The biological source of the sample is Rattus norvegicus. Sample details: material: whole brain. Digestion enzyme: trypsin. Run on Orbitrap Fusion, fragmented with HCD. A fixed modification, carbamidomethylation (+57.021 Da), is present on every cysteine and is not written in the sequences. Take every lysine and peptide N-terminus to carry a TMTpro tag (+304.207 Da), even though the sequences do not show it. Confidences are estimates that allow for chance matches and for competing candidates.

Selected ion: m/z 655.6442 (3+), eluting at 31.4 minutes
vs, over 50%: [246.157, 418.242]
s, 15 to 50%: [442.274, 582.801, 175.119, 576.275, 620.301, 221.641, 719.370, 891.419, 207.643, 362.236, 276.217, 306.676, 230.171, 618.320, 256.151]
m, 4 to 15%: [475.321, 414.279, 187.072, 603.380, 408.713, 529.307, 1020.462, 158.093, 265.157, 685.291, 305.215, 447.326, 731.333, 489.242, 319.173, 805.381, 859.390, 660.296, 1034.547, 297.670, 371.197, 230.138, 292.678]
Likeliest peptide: HSTEGEEGDVSDVGSR [secure]
Modifications: only the fixed ones
Mass error: +3.2 ppm
Intensity explained: 49%
Species: Rattus norvegicus
Neutral mass: 1963.911 Da
Stretches of unproven order: T3-G5, G8-D9, S11-D12, G14-S15
Peaks accounted for:
158.093  y1-NH3
175.119  y1
187.072  internal EG
221.641  b1^2+
256.151  b2-H2O^2+
265.157  b2^2+
305.215  whole tag
306.676  b3-H2O^2+
319.173  y3
371.197  b4-H2O^2+
408.713  b5^2+
414.279  a1
418.242  y4
442.274  b1
529.307  b2
620.301  y6
719.370  y7
891.419  y9
1020.462  y10